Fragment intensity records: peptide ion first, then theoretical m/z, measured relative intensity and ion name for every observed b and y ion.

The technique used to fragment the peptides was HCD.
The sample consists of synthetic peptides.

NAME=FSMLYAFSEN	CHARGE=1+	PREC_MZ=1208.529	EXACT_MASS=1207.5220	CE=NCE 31
mass,RA,assignment
133.061,107,y1
235.108,999,b2
262.103,366,y2
349.135,366,y3
366.148,878,b3
479.232,879,b4
496.204,336,y4
713.333,479,b6
730.304,152,y6

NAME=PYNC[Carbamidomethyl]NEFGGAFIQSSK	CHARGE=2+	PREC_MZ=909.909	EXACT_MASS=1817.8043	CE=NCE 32
mass,RA,assignment
147.113,180,y1
234.145,261,y2
261.123,544,b2
321.177,699,y3
375.166,535,b3
449.235,555,y4
535.197,176,b4
562.320,451,y5
649.240,100,b5
709.388,369,y6
778.282,239,b6
780.425,157,y7
837.446,350,y8
894.468,999,y9
925.351,109,b7
1041.536,866,y10
1110.431,226,b10
1170.579,326,y11
1257.499,107,b11
1284.622,263,y12
1444.653,255,y13
1558.695,225,y14

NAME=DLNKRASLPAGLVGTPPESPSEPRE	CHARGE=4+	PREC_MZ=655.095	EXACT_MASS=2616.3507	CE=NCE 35
mass,RA,assignment
148.060,284,y1
229.118,134,b2
304.162,14,y2
343.161,22,b3
357.674,380,y6++
401.214,517,y3
445.930,14,b13+++
449.759,44,b8++
464.937,12,b14+++
498.285,11,b9++
498.619,15,b15+++
514.238,195,y9++
530.257,49,y4
533.804,39,b10++
562.315,308,b11++
562.765,999,y10++
606.335,21,b18+++
617.289,198,y5
618.857,528,b12++
627.357,28,b5
668.391,156,b13++
696.902,104,b14++
698.394,32,b6
714.342,418,y6
716.375,47,y21+++
747.425,116,b15++
785.426,18,b7
801.374,286,y7
898.510,92,b8
908.999,20,b18++
930.416,104,y8
1027.469,352,y9
1123.622,40,b11
1124.522,74,y10
1236.706,24,b12

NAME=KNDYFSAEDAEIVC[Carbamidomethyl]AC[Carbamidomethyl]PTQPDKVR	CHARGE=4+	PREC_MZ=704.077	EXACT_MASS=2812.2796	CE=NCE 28
mass,RA,assignment
175.119,192,y1
274.187,30,y2
307.685,33,y5++
314.179,26,y8+++
402.282,50,y3
444.545,62,y11+++
470.764,97,y8++
477.567,72,y12+++
521.235,71,b4
535.725,82,b9++
550.779,202,y9++
571.243,40,b10++
586.298,247,y10++
614.362,208,y5
635.765,54,b11++
666.313,719,y11++
668.304,160,b5
715.848,999,y12++
755.336,125,b6
772.390,524,y13++
826.373,170,b7
836.911,330,y14++
872.429,106,y15++
929.943,163,y16++
940.521,382,y8
955.416,68,b8
994.464,45,y17++
1070.443,134,b9
1100.552,106,y9
1141.480,100,b10
1171.589,69,y10
1270.522,148,b11

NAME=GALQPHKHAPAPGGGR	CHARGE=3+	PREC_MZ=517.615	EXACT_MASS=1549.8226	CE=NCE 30
mass,RA,assignment
129.066,72,b2
222.122,204,y5++
242.150,469,b3
306.167,223,y7++
341.685,91,y8++
346.183,56,y4
370.208,97,b4
410.215,60,y9++
435.241,76,b8++
443.236,616,y5
470.759,381,b9++
474.262,98,y10++
514.273,95,y6
542.792,94,y11++
554.804,94,b11++
591.318,999,y12++
611.326,882,y7
682.363,206,y8
711.889,99,y14++
732.415,53,b7
819.422,95,y9
940.511,174,b9
947.517,93,y10

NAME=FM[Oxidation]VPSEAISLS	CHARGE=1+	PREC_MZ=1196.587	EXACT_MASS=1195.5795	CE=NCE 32
mass,RA,assignment
295.111,999,b2
394.180,631,b3
419.250,26,y4
707.307,194,b6
778.344,440,b7
803.415,362,y8
891.428,241,b8
902.483,72,y9
978.460,55,b9

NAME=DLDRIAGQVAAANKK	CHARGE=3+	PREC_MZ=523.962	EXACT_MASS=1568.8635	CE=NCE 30
mass,RA,assignment
147.113,55,y1
229.118,123,b2
230.648,8,y4++
250.627,11,b4++
266.166,72,y5++
275.208,58,y2
301.685,244,y6++
307.169,7,b5++
342.687,32,b6++
351.219,148,y7++
371.198,52,b7++
389.251,70,y3
415.248,15,y8++
435.227,289,b8++
443.759,45,y9++
460.288,226,y4
479.277,16,y10++
484.762,132,b9++
500.246,68,b4
520.280,45,b10++
531.325,639,y5
555.799,9,b11++
602.362,999,y6
613.330,130,b5
613.870,28,y12++
648.339,4,b13++
671.383,226,y13++
684.367,197,b6
701.430,274,y7
727.926,4,y14++
741.389,170,b7
829.489,8,y8
869.448,705,b8
886.510,29,y9
957.548,6,y10
968.516,108,b9
1039.553,22,b10

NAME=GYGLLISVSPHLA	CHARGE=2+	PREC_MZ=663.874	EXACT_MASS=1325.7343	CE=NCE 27
mass,RA,assignment
203.139,8,y2
221.092,97,b2
278.114,532,b3
340.198,217,y3
391.198,372,b4
412.237,12,y8++
437.251,453,y4
468.779,11,y9++
504.282,402,b5
524.283,347,y5
617.366,129,b6
623.351,189,y6
704.398,34,b7
710.383,999,y7
803.466,11,b8
823.467,906,y8
890.498,8,b9
936.551,628,y9
1049.635,28,y10
1106.657,109,y11
1124.610,7,b11

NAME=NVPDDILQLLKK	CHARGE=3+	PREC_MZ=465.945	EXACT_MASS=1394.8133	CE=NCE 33
mass,RA,assignment
147.113,221,y1
214.119,277,b2
251.192,11,y4++
275.208,231,y2
371.763,18,y6++
388.292,141,y3
428.305,45,y7++
485.818,76,y8++
501.376,192,y4
543.332,184,y9++
591.858,999,y10++
629.434,173,y5
641.392,12,y11++
742.519,355,y6
855.603,110,y7
970.630,228,y8
1085.656,293,y9

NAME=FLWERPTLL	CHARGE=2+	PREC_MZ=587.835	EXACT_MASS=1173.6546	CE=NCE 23
mass,RA,assignment
132.102,53,y1
245.186,51,y2
261.160,337,b2
443.286,66,y4
447.239,43,b3
457.758,213,y7++
465.745,29,b7++
514.300,48,y8++
522.287,154,b8++
576.282,22,b4
599.388,78,y5
728.430,229,y6
732.383,72,b5
914.509,999,y7
930.483,77,b7
1027.594,59,y8
1043.567,103,b8

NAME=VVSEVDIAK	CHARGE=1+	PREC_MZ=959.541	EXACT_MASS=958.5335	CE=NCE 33
mass,RA,assignment
147.113,262,y1
199.144,592,b2
218.150,508,y2
286.176,374,b3
331.234,511,y3
415.219,999,b4
446.261,780,y4
514.287,314,b5
545.329,445,y5
629.314,973,b6
674.372,153,y6
742.398,122,b7
761.404,466,y7
860.472,93,y8

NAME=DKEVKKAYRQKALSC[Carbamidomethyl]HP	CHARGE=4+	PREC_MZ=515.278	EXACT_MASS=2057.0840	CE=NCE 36
mass,RA,assignment
116.071,999,y1
244.129,166,b2
253.130,91,y2
373.172,258,b3
472.240,122,b4
482.612,92,b12+++
500.192,161,y4
529.624,48,y13+++
562.647,89,y14+++
605.661,92,y15+++
613.276,104,y5
630.319,66,y10++
648.360,132,y16+++
665.838,247,y11++
723.415,62,b12++
729.885,136,y12++

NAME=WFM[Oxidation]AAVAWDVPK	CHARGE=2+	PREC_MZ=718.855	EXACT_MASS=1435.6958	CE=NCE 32
mass,RA,assignment
147.113,126,y1
244.166,999,y2
334.155,174,b2
343.234,175,y3
458.261,115,y4
481.190,186,b3
552.228,47,b4
623.265,85,b5
625.816,24,y11++
644.340,160,y5
715.377,308,y6
722.333,61,b6
793.370,49,b7
814.446,241,y7
885.483,309,y8
956.520,409,y9
1103.555,255,y10
1250.624,113,y11